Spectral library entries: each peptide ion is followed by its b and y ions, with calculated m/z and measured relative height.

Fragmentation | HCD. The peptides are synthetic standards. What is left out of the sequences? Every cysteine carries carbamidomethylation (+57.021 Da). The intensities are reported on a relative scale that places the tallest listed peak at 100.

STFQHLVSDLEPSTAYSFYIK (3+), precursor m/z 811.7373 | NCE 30
147.113 14 y1
189.087 8 b2
260.197 12 y2
407.216 5 b7 2+
423.260 13 y3
508.246 16 b9 2+
564.788 3 b10 2+
570.329 9 y4
588.800 64 y10 2+
601.273 27 b5
629.309 5 b11 2+
657.361 23 y5
714.357 52 b6
813.425 52 b7
820.424 48 y6
891.461 31 y7
900.457 10 b8
992.509 41 y8
1015.484 76 b9
1079.541 47 y9
1128.568 38 b10
1176.594 100 y10
1257.611 61 b11
1305.636 2 y11

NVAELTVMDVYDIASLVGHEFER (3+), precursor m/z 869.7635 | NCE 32
175.119 34 y1
214.119 100 b2
226.119 10 y3 2+
285.156 40 b3
304.162 7 y2
387.680 5 y6 2+
414.198 36 b4
451.230 17 y3
527.282 12 b5
580.273 13 y4
628.330 6 b6
629.333 7 y11 2+
686.846 5 y12 2+
717.331 17 y5
774.353 79 y6
817.912 11 y14 2+
873.421 44 y7
875.426 22 y15 2+
940.946 22 y16 2+
986.505 29 y8
990.480 16 y17 2+
1073.537 63 y9
1144.575 64 y10
1162.067 6 y20 2+
1257.659 33 y11
1372.686 38 y12
1535.749 47 y13
1634.817 9 y14
1880.885 10 y16

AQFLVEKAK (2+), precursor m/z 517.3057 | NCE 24
147.113 4 y1
200.103 59 b2
218.150 3 y2
346.245 6 y3
347.171 20 b3
417.758 13 y7 2+
460.255 6 b4
475.287 11 y4
481.787 9 y8 2+
559.324 3 b5
574.356 25 y5
687.440 32 y6
834.508 100 y7
887.499 4 b8

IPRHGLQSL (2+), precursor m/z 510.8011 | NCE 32
110.071 2 immonium H
132.102 27 y1
211.144 3 b2
219.134 53 y2
252.656 2 b4 2+
281.166 24 b5 2+
337.708 18 b6 2+
347.193 8 y3
367.245 15 b3
401.738 90 b7 2+
445.254 55 b8 2+
454.259 97 y8 2+
504.304 18 b4
561.326 54 b5
654.357 15 y6
674.410 100 b6
802.468 52 b7
810.458 22 y7
889.500 10 b8
907.511 88 y8

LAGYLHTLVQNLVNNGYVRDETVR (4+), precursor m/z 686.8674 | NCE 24
175.119 1 y1
185.128 22 b2
242.150 2 b3
378.706 2 b7 2+
405.213 1 b4
435.248 3 b8 2+
474.576 2 y12 3+
484.782 4 b9 2+
504.278 2 y4
512.271 2 y13 3+
547.783 4 y9 2+
548.811 10 b10 2+
550.285 1 y14 3+
592.971 6 y15 3+
604.805 7 y10 2+
605.833 26 b11 2+
625.994 2 y16 3+
655.356 2 b6
661.826 60 y11 2+
662.375 11 b12 2+
711.360 100 y12 2+
743.057 5 y19 3+
756.404 2 b7
767.902 18 y13 2+
775.406 2 y6
780.752 4 y20 3+
824.924 37 y14 2+
835.107 1 y21 3+
854.114 47 y22 3+
854.462 66 b16 2+
869.488 6 b8
877.793 19 y23 3+
888.953 13 y15 2+
938.487 4 y16 2+
968.556 9 b9
995.029 1 y17 2+
1045.553 2 y18 2+
1096.615 3 b10
1210.658 4 b11
1323.742 1 b12

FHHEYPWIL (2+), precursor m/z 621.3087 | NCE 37
132.102 15 y1
245.186 20 y2
276.122 2 b4 2+
285.135 43 b2
357.653 12 b5 2+
406.180 22 b6 2+
422.194 55 b3
499.219 3 b7 2+
528.318 1 y4
551.236 66 b4
714.299 100 b5
811.352 16 b6
997.432 17 b7